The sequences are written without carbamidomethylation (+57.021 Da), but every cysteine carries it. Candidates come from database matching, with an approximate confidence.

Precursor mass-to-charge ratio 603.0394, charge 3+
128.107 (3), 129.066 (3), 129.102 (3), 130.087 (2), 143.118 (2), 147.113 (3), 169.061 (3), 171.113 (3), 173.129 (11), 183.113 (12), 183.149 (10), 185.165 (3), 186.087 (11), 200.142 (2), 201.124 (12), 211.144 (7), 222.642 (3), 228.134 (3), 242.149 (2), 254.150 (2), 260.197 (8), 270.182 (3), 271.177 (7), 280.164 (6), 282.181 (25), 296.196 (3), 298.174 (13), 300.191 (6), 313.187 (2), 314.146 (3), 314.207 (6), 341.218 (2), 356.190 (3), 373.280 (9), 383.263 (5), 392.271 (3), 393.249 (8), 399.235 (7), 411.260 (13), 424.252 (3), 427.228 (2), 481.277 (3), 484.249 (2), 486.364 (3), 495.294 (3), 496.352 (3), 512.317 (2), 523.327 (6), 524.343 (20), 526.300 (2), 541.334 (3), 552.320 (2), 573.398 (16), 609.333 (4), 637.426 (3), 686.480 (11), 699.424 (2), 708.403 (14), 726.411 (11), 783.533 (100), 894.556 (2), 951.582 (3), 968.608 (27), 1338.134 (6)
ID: VTVLGAAGGIGQPLSLLLK (99%)
PTMs: none | Elemental formula: C83H147N21O23 | Precursor mass error: -0.8 ppm | Bond coverage: 12 of 18 | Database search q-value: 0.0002 | Source protein: Malate dehydrogenase (BJF96_g5591, A0A2J8CJ05) | Residues: 21-39 | Species: Verticillium dahliae
Peak assignments:
  147.113 y1
  260.197 y2
  373.280 y3
  486.364 y4
  573.398 y5
  686.480 y6
  783.533 y7
  392.271 y7²⁺
  968.608 y9
  201.124 b2
  300.191 b3
  541.334 b6
  726.411 b9
  129.102 y1-H2O
  130.087 y1-NH3
  383.263 y7-H2O²⁺
  951.582 y9-NH3
  183.113 b2-H2O
  282.181 b3-H2O
  523.327 b6-H2O
  708.403 b9-H2O
  173.129 a2
  129.066 internal GA
  143.118 internal LG-CO
  171.113 internal LG
  183.149 internal PL-CO
  186.087 internal GQ
  211.144 internal PL
  228.134 internal GGI
  242.149 internal LGA
  270.182 internal VLG
  280.164 internal PLS-H2O
  296.196 internal TVL-H2O
  298.174 internal PLS
  313.187 internal LGAA
  314.207 internal TVL
  341.218 internal VLGA
  356.190 internal GIGQ
  411.260 internal PLSL
  524.343 internal PLSLL
  637.426 internal PLSLLL

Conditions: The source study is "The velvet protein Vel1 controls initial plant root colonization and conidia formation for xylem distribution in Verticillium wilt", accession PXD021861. The sample was obtained from Verticillium dahliae JR2. The sample: strain: JR2; material: mycelium; medium: potato dextrose medium; time: 72 h growth; extract: GFP-Trap affinity pull-down. enzyme=trypsin. The mass spectrometer used for acquisition was Q Exactive HF. Peaks come from MaxQuant's processed lists, in which most multiply charged fragments are given as 1+.